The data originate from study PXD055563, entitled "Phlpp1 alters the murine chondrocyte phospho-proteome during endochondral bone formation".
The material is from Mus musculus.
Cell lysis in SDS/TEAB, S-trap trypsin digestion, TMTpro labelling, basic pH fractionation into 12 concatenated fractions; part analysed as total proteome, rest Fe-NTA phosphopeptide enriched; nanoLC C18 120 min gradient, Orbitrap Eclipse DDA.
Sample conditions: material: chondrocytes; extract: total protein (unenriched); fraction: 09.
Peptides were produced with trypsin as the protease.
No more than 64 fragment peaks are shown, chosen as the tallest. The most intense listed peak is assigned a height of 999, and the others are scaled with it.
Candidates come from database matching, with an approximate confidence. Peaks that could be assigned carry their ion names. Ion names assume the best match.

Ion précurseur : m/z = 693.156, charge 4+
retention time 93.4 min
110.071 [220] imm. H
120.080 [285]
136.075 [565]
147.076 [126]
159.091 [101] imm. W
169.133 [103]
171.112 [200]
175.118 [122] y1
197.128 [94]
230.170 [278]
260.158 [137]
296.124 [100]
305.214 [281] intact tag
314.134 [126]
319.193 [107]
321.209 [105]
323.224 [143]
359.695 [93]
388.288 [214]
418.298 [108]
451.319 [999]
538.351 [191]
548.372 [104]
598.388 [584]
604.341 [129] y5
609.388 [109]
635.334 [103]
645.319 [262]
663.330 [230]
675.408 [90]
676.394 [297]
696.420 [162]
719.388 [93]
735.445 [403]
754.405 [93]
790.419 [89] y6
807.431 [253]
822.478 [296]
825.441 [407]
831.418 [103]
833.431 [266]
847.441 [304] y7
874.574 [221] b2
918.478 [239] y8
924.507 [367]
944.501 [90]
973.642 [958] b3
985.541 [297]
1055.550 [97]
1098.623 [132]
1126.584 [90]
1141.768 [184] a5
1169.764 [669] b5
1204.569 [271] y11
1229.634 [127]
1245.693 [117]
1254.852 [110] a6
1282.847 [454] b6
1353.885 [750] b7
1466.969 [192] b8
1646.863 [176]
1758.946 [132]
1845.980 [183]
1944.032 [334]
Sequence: [TMTpro]-HK[TMTpro]VPVIALVGNDAGWTQISR, 99%
Mods: a TMTpro tag on the N-terminus and a TMTpro tag on K2
Formula: C113[13C]14H207N31[15N]4O33
Calculated mass: 2768.5947 Da
Explained intensity: 35%
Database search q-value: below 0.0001
Source protein: 2-hydroxyacyl-CoA lyase 2 (Ilvbl, Q8BU33)
Location: 537-556
Protein's organism: Mus musculus
Neutral mass: 2768.595 Da
Order taken from the database: H1-K2, P4-V5, G10-D12, T16-S19